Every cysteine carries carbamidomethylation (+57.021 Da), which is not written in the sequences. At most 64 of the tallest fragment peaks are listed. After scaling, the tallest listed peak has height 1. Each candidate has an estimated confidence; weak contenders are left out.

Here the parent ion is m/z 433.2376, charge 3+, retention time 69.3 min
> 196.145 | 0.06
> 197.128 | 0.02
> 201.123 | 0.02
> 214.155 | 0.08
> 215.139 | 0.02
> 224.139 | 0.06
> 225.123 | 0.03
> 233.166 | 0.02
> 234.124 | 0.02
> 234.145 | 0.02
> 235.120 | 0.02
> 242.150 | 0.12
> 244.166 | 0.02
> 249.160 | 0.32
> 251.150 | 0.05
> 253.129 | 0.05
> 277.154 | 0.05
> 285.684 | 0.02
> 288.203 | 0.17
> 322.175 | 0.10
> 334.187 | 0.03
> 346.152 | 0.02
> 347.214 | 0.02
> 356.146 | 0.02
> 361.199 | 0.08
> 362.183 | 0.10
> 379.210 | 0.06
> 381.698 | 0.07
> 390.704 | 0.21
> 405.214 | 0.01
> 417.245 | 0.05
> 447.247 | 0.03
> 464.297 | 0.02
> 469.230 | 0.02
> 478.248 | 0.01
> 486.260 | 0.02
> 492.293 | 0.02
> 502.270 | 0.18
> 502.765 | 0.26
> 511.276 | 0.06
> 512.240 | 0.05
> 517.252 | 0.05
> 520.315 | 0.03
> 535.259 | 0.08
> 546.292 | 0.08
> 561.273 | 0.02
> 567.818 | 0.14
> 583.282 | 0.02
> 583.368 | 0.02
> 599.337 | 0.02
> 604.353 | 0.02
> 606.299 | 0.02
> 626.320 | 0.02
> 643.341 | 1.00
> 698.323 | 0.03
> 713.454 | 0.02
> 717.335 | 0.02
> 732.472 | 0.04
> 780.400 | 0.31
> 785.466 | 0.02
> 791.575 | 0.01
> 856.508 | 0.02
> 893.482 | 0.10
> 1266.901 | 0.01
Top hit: YLQIHPQ[+0.9840]ELR
Conf.: 0.99
Other candidates: -
Mods: deamidation on Q7
Precursor mass error: +6.4 ppm
Share of listed intensity explained: 76%
Bond coverage: 8 of 9
Species: Homo sapiens
Identified fragments: 643.34: y5+, 249.16: a2+, 780.40: y6+, 502.77: y8-NH3++, 390.70: y6++, 502.27: y8-H2O++, 288.20: y2+, 567.82: y9++, 242.15: int(LQ), 893.48: y7+, 322.18: y5++, 546.29: y4+, 214.16: int(LQ-CO), 381.70: y6-H2O++, 379.21: int(QIH), 511.28: y8++, 277.15: b2+, 251.15: int(IH), 417.25: y3+, 447.25: y7++, 626.32: y5-NH3+, 235.12: int(HP), 356.15: int(PQ[+0.9840]E), 469.23: int(PQ[+0.9840]EL), 492.29: int(LQIH), 405.21: b3+

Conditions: Organism(s): Homo sapiens. Recorded for this sample: run type: fraction series; material: cell lysate tryptic digest; method: 2D SCX-RP UHPLC-MS/MS, long gradients; fraction: SCX 50 mM salt step. The spectra were recorded with HCD fragmentation.